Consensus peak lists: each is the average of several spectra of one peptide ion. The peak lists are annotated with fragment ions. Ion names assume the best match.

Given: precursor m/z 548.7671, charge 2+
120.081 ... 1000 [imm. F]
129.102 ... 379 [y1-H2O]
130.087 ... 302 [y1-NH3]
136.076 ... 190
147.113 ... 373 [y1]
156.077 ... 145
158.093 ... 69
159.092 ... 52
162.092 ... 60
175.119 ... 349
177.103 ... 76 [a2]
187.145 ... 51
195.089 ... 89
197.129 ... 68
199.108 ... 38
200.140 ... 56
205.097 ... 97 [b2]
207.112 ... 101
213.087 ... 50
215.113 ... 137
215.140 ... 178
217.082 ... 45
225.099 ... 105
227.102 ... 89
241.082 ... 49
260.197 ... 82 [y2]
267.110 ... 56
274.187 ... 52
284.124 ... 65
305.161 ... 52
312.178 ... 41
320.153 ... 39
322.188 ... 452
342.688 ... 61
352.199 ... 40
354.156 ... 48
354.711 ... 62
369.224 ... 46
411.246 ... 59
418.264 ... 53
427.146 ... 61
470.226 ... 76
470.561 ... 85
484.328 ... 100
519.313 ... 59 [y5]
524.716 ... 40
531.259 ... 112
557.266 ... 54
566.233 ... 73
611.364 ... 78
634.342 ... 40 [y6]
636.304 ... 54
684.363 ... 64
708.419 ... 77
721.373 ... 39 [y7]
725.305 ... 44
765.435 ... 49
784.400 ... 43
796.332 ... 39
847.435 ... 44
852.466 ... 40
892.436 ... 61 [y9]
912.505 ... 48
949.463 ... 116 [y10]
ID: FGGNSDASTIK, probability 0.99
Elemental formula: C46H73N13O18
Monoisotopic mass: 1095.5197 Da
Cleavages seen: 7 of 10
Residues the ladder does not order: G3-N4, A7-T9

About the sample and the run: The sample was sourced from Escherichia coli. Dissociation method: HCD.